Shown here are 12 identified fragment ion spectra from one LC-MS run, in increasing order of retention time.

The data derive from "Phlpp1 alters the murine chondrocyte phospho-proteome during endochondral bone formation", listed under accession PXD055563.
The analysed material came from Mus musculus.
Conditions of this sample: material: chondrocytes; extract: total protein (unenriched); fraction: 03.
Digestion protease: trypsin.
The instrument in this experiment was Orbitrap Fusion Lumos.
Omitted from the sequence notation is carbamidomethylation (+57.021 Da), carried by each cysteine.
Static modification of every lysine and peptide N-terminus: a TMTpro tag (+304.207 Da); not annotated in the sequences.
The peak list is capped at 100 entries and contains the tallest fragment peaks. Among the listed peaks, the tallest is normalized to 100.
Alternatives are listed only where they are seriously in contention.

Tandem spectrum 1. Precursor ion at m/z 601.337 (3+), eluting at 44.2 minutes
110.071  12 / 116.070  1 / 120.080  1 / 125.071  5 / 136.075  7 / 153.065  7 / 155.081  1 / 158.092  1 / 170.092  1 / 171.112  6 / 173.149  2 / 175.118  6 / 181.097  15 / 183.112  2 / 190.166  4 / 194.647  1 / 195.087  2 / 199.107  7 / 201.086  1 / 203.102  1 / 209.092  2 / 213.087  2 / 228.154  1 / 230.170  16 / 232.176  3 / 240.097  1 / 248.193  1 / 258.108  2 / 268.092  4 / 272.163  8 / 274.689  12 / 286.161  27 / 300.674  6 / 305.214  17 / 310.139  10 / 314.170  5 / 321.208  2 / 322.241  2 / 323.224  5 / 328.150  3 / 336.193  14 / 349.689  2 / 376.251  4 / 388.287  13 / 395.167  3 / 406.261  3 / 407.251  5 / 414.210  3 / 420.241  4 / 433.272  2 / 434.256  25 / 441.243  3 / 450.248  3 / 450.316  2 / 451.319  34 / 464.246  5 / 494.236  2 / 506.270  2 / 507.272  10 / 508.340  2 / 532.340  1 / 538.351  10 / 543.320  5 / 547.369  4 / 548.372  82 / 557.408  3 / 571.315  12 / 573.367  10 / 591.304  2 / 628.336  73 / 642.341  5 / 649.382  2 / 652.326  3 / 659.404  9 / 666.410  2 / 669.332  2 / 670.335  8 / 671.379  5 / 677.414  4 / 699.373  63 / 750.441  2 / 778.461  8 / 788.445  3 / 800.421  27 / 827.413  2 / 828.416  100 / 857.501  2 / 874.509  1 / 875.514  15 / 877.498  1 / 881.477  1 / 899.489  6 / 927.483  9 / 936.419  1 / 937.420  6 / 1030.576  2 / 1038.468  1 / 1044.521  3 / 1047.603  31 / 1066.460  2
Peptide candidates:
  EHGAEVPTEPK 0.99
Formula: C67[13C]14H130N16[15N]4O25; Observed mass: 1800.989 Da
Assigned peaks: [(110.071, "immonium H"), (171.112, "internal PT-28"), (181.097, "internal PT-18"), (195.087, "internal HG"), (199.107, "internal PT"), (201.086, "internal AE"), (240.097, "internal GAE-18"), (258.108, "internal GAE"), (274.689, "y2^2"), (286.161, "b2^2"), (305.214, "intact tag"), (310.139, "internal PTE-18"), (328.150, "internal PTE"), (395.167, "internal HGAE"), (406.261, "a1"), (434.256, "b1"), (451.319, "y1"), (464.246, "b6^2"), (543.320, "a2"), (548.372, "y2"), (571.315, "b2"), (628.336, "b3"), (659.404, "y3-18"), (671.379, "a4"), (677.414, "y3"), (699.373, "b4"), (778.461, "y4"), (800.421, "a5"), (828.416, "b5"), (857.501, "y5-18"), (875.514, "y5"), (899.489, "a6"), (927.483, "b6")]

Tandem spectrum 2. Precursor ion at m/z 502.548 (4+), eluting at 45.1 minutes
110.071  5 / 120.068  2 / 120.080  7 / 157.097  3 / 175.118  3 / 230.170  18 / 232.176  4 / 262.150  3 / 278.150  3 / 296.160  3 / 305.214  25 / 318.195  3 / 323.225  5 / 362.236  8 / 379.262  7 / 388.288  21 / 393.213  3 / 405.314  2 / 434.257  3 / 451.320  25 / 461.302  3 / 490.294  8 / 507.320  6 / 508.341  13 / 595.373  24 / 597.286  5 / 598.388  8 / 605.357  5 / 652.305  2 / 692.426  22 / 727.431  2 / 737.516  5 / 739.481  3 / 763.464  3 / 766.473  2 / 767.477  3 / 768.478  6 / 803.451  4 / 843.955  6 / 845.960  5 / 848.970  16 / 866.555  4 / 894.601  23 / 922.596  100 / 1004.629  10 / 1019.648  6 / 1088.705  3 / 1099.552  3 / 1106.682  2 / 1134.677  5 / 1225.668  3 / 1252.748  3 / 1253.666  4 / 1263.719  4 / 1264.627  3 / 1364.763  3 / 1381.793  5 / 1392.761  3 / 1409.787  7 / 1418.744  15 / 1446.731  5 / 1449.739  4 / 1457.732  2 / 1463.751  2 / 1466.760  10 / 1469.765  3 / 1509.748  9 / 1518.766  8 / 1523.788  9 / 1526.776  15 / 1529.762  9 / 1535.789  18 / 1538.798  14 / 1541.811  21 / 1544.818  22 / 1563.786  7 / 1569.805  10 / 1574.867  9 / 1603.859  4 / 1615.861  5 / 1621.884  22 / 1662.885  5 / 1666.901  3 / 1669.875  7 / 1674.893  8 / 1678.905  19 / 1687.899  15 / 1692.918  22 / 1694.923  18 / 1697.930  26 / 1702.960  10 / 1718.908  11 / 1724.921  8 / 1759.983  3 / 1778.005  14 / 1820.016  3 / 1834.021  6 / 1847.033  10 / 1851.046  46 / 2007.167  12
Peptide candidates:
  KEREEEFK 0.90
Formula: C71[13C]21H150N16[15N]6O26; Observed mass: 2006.163 Da
Assigned peaks: [(120.080, "immonium F"), (305.214, "intact tag"), (451.320, "y1"), (598.388, "y2"), (727.431, "y3"), (737.516, "b1"), (866.555, "b2"), (1134.677, "b4-17"), (1263.719, "b5-17"), (1381.793, "a6"), (1392.761, "b6-17"), (1409.787, "b6"), (2007.167, "precursor")]

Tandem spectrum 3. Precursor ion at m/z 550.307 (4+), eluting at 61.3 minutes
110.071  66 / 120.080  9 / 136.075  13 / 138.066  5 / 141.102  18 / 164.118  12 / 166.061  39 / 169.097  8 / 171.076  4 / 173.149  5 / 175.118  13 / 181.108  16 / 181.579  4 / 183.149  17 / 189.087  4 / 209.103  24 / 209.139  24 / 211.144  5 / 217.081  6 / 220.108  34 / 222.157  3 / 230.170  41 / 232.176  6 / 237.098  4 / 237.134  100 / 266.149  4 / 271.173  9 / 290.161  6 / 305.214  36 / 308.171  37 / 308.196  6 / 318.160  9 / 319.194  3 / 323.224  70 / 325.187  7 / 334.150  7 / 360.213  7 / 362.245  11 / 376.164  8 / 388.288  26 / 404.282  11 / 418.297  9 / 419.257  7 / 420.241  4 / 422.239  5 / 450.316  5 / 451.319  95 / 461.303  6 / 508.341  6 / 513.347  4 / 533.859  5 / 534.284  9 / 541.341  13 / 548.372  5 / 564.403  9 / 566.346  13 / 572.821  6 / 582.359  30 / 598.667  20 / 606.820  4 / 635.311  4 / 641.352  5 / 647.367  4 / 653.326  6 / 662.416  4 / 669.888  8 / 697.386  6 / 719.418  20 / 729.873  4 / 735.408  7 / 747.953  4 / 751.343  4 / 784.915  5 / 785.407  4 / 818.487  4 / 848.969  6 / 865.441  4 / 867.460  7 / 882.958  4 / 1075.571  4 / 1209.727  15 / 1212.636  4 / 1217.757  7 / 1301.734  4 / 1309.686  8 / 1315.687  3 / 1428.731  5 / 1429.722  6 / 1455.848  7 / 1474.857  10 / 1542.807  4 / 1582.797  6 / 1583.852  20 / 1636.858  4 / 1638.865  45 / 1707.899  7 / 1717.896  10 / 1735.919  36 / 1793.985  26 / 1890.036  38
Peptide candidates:
  VHAPPINMESVHMK 0.90
Formula: C85[13C]14H162N22[15N]4O25S2; Observed mass: 2197.199 Da
Assigned peaks: [(110.071, "immonium H"), (271.173, "b2^2"), (305.214, "intact tag"), (360.213, "y3^2"), (404.282, "b1"), (451.319, "y1"), (513.347, "a2"), (541.341, "b2"), (582.359, "y2"), (719.418, "y3"), (784.915, "y11-18^2"), (785.407, "y11-17^2"), (818.487, "y4"), (865.441, "b13-18^2")]

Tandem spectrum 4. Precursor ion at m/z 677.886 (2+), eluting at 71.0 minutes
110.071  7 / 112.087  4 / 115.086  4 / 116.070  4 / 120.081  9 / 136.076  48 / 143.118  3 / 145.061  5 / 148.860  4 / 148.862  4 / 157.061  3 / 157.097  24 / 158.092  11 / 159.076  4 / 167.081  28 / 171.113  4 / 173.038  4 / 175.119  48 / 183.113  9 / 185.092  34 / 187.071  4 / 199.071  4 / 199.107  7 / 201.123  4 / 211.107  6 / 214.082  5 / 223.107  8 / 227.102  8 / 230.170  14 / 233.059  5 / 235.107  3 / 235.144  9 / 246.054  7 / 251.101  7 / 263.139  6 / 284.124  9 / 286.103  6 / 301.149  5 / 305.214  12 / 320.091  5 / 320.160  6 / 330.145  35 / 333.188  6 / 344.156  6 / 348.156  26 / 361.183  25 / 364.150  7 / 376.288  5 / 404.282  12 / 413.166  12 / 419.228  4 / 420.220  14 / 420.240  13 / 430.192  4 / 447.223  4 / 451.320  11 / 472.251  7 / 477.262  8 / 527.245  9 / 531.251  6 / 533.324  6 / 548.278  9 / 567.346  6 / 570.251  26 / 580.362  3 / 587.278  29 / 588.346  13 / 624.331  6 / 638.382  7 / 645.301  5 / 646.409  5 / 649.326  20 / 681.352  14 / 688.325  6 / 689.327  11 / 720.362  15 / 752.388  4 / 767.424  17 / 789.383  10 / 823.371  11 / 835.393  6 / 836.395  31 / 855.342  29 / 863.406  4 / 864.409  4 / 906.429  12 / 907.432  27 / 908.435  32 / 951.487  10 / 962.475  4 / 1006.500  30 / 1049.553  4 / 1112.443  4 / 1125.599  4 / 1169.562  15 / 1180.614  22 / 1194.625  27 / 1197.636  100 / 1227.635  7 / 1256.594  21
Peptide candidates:
  VYAEVNSLR 0.99
Formula: C54[13C]7H100N14[15N]2O18; Observed mass: 1353.757 Da
Assigned peaks: [(112.087, "immonium R-17"), (136.076, "immonium Y"), (158.092, "y1-17"), (175.119, "y1"), (305.214, "intact tag"), (376.288, "a1"), (404.282, "b1"), (472.251, "y4-17"), (567.346, "b2"), (588.346, "y5"), (638.382, "b3"), (767.424, "b4"), (951.487, "y8"), (1049.553, "b7-18")]

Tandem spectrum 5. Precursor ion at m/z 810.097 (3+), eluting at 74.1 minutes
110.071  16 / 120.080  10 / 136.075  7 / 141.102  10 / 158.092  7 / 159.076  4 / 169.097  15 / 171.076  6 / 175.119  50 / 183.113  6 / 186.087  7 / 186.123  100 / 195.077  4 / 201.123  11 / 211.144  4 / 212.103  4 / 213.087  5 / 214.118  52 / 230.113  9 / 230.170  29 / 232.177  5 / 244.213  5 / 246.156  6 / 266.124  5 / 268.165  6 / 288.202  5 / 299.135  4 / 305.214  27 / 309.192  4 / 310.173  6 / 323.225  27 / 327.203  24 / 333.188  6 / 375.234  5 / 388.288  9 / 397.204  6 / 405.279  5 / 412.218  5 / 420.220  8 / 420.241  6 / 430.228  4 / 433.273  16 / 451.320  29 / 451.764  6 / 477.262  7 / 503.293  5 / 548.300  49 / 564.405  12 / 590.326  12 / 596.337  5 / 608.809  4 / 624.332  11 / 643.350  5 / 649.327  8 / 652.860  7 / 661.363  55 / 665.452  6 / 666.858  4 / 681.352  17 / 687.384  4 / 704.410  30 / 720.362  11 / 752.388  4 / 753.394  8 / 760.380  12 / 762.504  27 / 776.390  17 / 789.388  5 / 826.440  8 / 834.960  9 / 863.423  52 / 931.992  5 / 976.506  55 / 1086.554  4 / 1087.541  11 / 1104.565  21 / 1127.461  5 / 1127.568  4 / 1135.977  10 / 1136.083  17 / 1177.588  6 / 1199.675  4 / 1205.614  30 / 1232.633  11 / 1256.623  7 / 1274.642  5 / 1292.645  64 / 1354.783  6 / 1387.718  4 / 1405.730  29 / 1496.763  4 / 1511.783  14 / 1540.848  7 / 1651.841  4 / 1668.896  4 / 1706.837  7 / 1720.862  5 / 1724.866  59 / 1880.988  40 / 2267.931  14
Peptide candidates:
  QDPDQGESMKPLTFAR 0.99
Formula: C93[13C]14H172N24[15N]4O33S; Observed mass: 2427.269 Da
Assigned peaks: [(120.080, "immonium F"), (158.092, "y1-17"), (175.119, "y1"), (246.156, "y2"), (305.214, "intact tag"), (405.279, "a1"), (433.273, "b1"), (548.300, "b2"), (590.326, "y5-17"), (687.384, "y6-17"), (704.410, "y6"), (760.380, "b4"), (826.440, "y12-17^2"), (834.960, "y12^2"), (931.992, "y14-18^2"), (1354.783, "y9"), (1540.848, "y11"), (1668.896, "y12"), (1724.866, "b10"), (1880.988, "y14")]

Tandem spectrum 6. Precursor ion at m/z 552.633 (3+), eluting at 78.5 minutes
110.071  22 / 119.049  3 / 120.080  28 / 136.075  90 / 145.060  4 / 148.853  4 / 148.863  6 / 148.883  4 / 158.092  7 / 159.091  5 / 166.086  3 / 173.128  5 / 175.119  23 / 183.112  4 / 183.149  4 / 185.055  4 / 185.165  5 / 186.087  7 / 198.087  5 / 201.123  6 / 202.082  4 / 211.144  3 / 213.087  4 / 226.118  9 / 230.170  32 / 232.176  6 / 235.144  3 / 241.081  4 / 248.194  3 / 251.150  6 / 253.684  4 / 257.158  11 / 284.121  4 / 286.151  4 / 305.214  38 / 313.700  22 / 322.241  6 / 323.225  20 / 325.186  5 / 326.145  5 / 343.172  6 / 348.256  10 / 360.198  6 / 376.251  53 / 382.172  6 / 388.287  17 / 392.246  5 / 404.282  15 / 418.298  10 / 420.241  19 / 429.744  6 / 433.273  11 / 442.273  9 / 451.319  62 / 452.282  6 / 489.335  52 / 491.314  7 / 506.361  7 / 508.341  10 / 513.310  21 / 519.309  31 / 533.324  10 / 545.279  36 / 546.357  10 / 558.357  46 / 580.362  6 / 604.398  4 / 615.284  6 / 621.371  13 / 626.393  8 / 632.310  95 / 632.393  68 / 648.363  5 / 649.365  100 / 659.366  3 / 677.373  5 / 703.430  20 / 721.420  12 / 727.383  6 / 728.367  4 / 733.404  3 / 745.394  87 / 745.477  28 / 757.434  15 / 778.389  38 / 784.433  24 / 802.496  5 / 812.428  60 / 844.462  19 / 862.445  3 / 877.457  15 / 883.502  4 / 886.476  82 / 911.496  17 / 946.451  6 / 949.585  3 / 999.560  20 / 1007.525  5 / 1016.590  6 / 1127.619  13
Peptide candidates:
  ALCYVISGQGQR 0.99
Formula: C65[13C]7H119N19[15N]2O21S; Observed mass: 1654.877 Da
Assigned peaks: [(136.075, "immonium Y"), (145.060, "internal SG"), (158.092, "y1-17"), (173.128, "internal IS-28"), (175.119, "y1"), (183.112, "internal IS-18"), (186.087, "internal GQ"), (201.123, "internal IS"), (286.151, "y2-17"), (305.214, "intact tag"), (343.172, "y3-17"), (348.256, "a1"), (360.198, "y3"), (376.251, "b1"), (489.335, "b2"), (545.279, "y5"), (615.284, "y6-17"), (621.371, "a3"), (632.310, "y6"), (649.365, "b3"), (727.383, "y7-18"), (728.367, "y7-17"), (745.394, "y7"), (784.433, "a4"), (812.428, "b4"), (844.462, "y8"), (883.502, "a5"), (911.496, "b5"), (1007.525, "y9")]

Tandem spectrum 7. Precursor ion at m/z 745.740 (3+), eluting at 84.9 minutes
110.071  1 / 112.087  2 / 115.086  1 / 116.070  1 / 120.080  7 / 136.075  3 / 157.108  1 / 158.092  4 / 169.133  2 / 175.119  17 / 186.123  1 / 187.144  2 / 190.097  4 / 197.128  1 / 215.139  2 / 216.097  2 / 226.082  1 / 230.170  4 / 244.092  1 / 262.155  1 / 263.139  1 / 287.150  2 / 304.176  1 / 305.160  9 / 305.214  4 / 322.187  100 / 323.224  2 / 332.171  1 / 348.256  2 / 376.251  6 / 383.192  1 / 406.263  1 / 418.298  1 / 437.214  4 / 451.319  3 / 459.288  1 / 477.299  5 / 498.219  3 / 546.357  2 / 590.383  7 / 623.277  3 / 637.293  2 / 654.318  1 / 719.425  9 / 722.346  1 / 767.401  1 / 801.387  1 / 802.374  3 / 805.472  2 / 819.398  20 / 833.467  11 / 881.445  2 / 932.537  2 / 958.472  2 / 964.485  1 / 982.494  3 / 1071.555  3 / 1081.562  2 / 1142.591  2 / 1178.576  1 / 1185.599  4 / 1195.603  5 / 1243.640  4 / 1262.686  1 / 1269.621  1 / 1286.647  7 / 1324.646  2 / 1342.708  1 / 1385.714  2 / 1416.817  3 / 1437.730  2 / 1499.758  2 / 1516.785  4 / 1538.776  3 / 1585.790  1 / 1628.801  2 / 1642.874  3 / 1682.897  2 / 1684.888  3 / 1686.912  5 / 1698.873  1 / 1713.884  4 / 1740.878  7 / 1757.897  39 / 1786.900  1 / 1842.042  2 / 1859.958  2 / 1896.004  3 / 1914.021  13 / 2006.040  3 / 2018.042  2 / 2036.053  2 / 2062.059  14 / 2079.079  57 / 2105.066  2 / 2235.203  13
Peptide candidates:
  ATLENVTNLRPVGEDFR 0.99
Formula: C91[13C]7H160N26[15N]2O31; Observed mass: 2234.198 Da
Assigned peaks: [(112.087, "immonium R-17"), (120.080, "immonium F"), (157.108, "y1-18"), (158.092, "y1-17"), (169.133, "internal PV-28"), (175.119, "y1"), (187.144, "internal TL-28"), (197.128, "internal PV"), (215.139, "internal TL"), (216.097, "internal TN"), (226.082, "internal EN-18"), (244.092, "internal EN"), (304.176, "y2-18"), (305.160, "y2-17"), (305.214, "intact tag"), (322.187, "y2"), (348.256, "a1"), (376.251, "b1"), (383.192, "internal PVGE"), (437.214, "y3"), (459.288, "b2-18"), (477.299, "b2"), (498.219, "internal PVGED"), (590.383, "b3"), (623.277, "y5"), (719.425, "b4"), (722.346, "y6"), (801.387, "y7-18"), (802.374, "y7-17"), (805.472, "a5"), (819.398, "y7"), (833.467, "b5"), (932.537, "b6"), (958.472, "y8-17"), (1071.555, "y9-17"), (1185.599, "y10-17"), (1286.647, "y11-17"), (1385.714, "y12-17"), (1416.817, "b10"), (1499.758, "y13-17"), (1516.785, "y13"), (1628.801, "y14-17"), (1859.958, "y16"), (1896.004, "b15-18"), (1914.021, "b15"), (2235.203, "precursor")]

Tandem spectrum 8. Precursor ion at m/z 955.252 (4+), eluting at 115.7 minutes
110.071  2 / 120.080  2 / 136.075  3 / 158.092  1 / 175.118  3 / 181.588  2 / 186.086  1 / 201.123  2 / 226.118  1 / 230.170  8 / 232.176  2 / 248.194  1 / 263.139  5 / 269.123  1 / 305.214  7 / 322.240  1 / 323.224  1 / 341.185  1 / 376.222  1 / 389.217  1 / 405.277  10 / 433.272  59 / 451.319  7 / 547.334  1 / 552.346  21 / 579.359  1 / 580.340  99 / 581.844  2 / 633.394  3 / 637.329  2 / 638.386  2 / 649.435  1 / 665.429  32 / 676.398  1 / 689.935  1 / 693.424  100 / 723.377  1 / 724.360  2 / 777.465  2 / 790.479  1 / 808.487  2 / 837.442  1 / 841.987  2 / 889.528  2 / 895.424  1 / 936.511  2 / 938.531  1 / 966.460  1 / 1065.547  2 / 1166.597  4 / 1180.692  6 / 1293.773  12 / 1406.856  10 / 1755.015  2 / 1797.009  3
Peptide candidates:
  KNNQSIIFENNQADLENATEVLSGYLER 0.90
Formula: C153[13C]14H267N41[15N]4O56; Observed mass: 3816.979 Da
Assigned peaks: [(120.080, "immonium F"), (136.075, "immonium Y"), (158.092, "y1-17"), (175.118, "y1"), (305.214, "intact tag"), (547.334, "b4^2"), (581.844, "b5-18^2"), (637.329, "y5"), (638.386, "b6-18^2"), (724.360, "y6"), (777.465, "b8^2"), (837.442, "y7"), (841.987, "b9^2"), (936.511, "y8"), (1065.547, "y9"), (1166.597, "y10"), (1180.692, "b5"), (1293.773, "b6"), (1406.856, "b7"), (1797.009, "b10")]

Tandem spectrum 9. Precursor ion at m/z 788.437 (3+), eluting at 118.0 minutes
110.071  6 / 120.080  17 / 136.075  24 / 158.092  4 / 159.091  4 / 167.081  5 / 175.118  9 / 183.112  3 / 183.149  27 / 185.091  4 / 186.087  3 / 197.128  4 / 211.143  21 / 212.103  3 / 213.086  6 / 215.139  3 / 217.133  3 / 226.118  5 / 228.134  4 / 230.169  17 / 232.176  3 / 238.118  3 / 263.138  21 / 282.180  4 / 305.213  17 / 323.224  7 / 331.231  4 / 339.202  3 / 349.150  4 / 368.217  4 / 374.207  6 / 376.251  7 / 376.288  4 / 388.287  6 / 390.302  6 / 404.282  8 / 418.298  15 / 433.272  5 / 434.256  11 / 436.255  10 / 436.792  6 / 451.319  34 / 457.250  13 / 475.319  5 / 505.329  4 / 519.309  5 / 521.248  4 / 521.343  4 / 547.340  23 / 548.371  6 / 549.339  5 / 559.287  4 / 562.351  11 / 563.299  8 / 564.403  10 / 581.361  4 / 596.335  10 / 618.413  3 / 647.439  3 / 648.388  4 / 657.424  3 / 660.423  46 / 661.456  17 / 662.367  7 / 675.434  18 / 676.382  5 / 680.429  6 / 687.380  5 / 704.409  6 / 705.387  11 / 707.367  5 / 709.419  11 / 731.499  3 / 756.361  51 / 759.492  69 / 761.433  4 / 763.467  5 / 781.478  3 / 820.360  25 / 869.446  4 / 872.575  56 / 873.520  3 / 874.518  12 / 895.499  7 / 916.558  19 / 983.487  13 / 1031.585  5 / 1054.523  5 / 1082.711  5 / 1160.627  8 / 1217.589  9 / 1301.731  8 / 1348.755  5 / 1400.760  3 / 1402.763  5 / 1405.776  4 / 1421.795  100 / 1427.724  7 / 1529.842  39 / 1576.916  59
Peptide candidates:
  ELLVLPIYANLPSDM(+15.99)QAR 0.99
Formula: C100[13C]7H176N24[15N]2O31S; Observed mass: 2362.289 Da
Assigned peaks: [(136.075, "immonium Y"), (158.092, "y1-17"), (175.118, "y1"), (305.213, "intact tag"), (349.150, "internal YAN"), (374.207, "internal PIY"), (434.256, "b1"), (457.250, "y4-64"), (521.248, "y4"), (547.340, "b2"), (559.287, "internal PIYAN"), (660.423, "b3"), (731.499, "a4"), (756.361, "y7-64"), (759.492, "b4"), (820.360, "y7"), (869.446, "y8-64"), (872.575, "b5"), (983.487, "y9-64"), (1054.523, "y10-64"), (1082.711, "b7"), (1217.589, "y11-64"), (1427.724, "y13-64")]

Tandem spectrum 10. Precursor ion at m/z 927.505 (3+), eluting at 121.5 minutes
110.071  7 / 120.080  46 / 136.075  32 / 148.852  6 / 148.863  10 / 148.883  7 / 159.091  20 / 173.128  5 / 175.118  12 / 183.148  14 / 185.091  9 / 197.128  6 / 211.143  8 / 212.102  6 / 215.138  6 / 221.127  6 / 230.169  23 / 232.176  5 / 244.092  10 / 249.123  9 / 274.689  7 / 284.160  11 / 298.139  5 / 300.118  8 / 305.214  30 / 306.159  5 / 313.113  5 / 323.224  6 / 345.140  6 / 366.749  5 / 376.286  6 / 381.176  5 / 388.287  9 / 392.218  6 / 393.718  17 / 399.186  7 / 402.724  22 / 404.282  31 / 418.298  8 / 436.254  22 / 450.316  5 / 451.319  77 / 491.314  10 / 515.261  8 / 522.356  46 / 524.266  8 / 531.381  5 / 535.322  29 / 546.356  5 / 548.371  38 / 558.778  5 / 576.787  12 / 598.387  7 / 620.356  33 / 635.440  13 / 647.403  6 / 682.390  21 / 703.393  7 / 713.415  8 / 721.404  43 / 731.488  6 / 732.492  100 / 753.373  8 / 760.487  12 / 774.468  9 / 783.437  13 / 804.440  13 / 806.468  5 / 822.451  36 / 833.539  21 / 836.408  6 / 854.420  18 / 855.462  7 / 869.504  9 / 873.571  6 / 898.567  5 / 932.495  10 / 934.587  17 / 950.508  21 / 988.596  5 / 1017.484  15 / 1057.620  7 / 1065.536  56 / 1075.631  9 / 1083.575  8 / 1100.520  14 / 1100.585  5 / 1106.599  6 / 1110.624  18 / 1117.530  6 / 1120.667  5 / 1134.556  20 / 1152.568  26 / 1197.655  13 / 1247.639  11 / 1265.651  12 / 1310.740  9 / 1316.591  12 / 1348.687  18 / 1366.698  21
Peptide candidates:
  VSETTQDSLTFFWTTPLAK 0.99
Formula: C116[13C]14H200N24[15N]4O38; Observed mass: 2779.493 Da
Assigned peaks: [(120.080, "immonium F"), (159.091, "immonium W"), (183.148, "internal PL-28"), (197.128, "internal LT-18"), (211.143, "internal PL"), (215.138, "internal LT"), (221.127, "internal TF-28"), (244.092, "internal QD"), (249.123, "internal TF"), (305.214, "intact tag"), (345.140, "internal TQD"), (366.749, "y4^2"), (376.286, "a1"), (404.282, "b1"), (451.319, "y1"), (491.314, "b2"), (522.356, "y2"), (620.356, "b3"), (635.440, "y3"), (703.393, "b4-18"), (721.404, "b4"), (732.492, "y4"), (804.440, "b5-18"), (822.451, "b5"), (833.539, "y5"), (932.495, "b6-18"), (934.587, "y6"), (950.508, "b6"), (1065.536, "b7"), (1120.667, "y7"), (1134.556, "b8-18"), (1152.568, "b8"), (1247.639, "b9-18"), (1265.651, "b9"), (1348.687, "b10-18"), (1366.698, "b10")]

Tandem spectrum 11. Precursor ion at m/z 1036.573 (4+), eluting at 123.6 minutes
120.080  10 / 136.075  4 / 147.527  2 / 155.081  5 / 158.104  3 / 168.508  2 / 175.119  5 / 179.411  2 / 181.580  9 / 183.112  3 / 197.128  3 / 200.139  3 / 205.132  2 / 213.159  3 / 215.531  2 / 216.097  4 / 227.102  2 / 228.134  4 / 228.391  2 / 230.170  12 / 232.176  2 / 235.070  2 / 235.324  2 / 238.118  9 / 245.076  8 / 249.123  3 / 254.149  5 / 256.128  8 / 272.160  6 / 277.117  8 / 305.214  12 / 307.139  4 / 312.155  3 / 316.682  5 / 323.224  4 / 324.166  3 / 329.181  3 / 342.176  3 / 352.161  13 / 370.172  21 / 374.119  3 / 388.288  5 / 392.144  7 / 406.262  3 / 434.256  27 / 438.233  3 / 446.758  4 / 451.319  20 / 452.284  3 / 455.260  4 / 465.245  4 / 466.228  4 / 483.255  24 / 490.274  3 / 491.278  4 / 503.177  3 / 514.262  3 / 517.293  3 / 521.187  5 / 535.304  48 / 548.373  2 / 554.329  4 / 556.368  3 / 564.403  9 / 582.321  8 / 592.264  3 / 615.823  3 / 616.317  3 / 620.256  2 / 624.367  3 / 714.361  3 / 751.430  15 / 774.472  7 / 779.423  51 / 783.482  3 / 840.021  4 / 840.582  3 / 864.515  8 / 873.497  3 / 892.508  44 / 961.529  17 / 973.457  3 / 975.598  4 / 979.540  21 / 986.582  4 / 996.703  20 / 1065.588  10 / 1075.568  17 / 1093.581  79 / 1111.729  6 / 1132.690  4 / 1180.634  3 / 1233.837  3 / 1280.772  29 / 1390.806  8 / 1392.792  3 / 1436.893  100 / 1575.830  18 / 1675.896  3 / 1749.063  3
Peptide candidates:
  ETPFLSNPGTNLVFEDEISALQPEVDKLK 0.90
Formula: C169[13C]21H303N37[15N]6O58; Observed mass: 4142.263 Da
Assigned peaks: [(120.080, "immonium F"), (155.081, "internal PG"), (200.139, "internal NL-28"), (213.159, "internal LV"), (216.097, "internal TN"), (227.102, "internal PE"), (228.134, "internal NL"), (238.118, "internal PGT-18"), (245.076, "internal ED"), (249.123, "internal FE-28"), (254.149, "internal ISA-18"), (256.128, "internal PGT"), (272.160, "internal ISA"), (277.117, "internal FE"), (305.214, "intact tag"), (329.181, "internal TNL"), (370.172, "internal NPGT"), (374.119, "internal EDE"), (392.144, "internal FED"), (406.262, "a1"), (434.256, "b1"), (451.319, "y1"), (483.255, "internal PGTNL"), (517.293, "b2-18"), (521.187, "internal FEDE"), (535.304, "b2"), (556.368, "y4^2"), (564.403, "y2"), (582.321, "internal PGTNLV"), (751.430, "a4"), (774.472, "y8-17^2"), (779.423, "b4"), (864.515, "a5"), (873.497, "internal PEVDK"), (892.508, "b5"), (961.529, "b6-18"), (979.540, "b6"), (986.582, "internal PEVDKL"), (996.703, "y3"), (1065.588, "a7"), (1075.568, "b7-18"), (1093.581, "b7"), (1111.729, "y4"), (1436.893, "y7"), (1575.830, "b12"), (1749.063, "y10")]

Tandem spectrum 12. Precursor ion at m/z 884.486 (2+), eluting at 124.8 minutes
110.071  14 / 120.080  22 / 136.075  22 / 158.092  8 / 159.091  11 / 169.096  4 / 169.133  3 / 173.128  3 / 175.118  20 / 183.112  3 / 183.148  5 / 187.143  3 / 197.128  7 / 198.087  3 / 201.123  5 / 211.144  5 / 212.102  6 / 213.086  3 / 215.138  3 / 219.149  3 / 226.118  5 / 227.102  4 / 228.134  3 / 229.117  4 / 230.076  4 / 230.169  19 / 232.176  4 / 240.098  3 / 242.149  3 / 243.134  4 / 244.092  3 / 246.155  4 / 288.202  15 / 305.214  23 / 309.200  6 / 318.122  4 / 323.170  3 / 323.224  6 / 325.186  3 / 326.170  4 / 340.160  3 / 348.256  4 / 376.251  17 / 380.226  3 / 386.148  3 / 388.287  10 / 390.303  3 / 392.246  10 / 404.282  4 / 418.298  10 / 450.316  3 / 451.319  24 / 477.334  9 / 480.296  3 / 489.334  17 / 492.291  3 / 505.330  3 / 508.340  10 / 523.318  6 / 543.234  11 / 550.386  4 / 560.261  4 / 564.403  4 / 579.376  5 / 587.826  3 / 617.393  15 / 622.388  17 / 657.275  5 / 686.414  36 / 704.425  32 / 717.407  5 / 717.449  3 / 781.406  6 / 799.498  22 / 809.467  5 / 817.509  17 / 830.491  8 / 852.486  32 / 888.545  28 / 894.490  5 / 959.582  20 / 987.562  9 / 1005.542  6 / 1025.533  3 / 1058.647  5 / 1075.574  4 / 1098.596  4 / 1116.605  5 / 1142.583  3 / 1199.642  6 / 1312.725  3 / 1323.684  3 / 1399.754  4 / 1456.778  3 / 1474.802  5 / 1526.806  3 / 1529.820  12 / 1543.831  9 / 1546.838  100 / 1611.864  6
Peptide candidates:
  SIM(+15.99)ELMNVLELR 0.90
Formula: C70[13C]7H135N17[15N]2O23S2; Observed mass: 1766.957 Da
Assigned peaks: [(158.092, "y1-17"), (175.118, "y1"), (288.202, "y2"), (305.214, "intact tag"), (392.246, "b1"), (477.334, "a2"), (505.330, "b2"), (717.407, "b4-64"), (781.406, "b4"), (830.491, "b5-64"), (852.486, "precursor-64^2"), (894.490, "b5"), (987.562, "y8"), (1025.533, "b6"), (1075.574, "b7-64"), (1098.596, "y9-18"), (1116.605, "y9"), (1199.642, "y10-64"), (1312.725, "y11-64")]